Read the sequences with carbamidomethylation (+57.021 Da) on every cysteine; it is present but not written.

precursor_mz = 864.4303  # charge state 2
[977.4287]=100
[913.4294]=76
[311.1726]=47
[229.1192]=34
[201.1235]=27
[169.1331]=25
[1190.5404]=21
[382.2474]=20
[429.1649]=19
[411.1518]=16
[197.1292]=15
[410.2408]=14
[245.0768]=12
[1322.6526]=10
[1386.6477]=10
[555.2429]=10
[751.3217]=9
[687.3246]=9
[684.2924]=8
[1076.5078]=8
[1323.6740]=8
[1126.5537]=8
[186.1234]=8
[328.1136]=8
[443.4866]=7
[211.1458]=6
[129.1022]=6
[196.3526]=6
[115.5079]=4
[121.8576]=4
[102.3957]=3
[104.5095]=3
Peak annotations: 751.3217: y6; 977.4287: y8; 1076.5078: y9; 1190.5404: y10; 1386.6477: y12; 229.1192: b2; 129.1022: y1-H2O; 913.4294: y8-CH4SO; 201.1235: a2; 311.1726: int. PVN; 410.2408: int. PVNV; 555.2429: int. PEAQE
Leading candidate: EVIPVNVPEAQEEM[Oxidation]K (0.90)
Modified residues: oxidation on M14
Chemical formula: C74H122N18O27S
Calculated mass: 1726.8448 Da
Error: +0.7 ppm
Cleavages seen: 6 of 14
Protein match: Bifunctional glutamate/proline--tRNA ligase (EPRS1, P07814)
Position in protein: 514-528
Protein's organism: Homo sapiens
Measured neutral mass: 1726.846 Da

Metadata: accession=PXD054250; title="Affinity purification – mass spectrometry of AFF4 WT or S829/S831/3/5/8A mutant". The sample material stems from Homo sapiens. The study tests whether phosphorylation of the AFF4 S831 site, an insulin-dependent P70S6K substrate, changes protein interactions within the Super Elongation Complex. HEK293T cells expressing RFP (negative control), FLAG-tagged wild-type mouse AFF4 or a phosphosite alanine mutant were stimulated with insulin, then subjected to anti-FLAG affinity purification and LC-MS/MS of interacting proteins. Experimental condition: strain: HEK293T; material: cells; treatment: insulin; dose: 100 nM; time: 30 min; extract: anti-FLAG immunoprecipitation. The proteins underwent trypsin digestion. Instrument for these spectra: Orbitrap Fusion Lumos. Charge deconvolution was applied to those fragments whose charge was readable.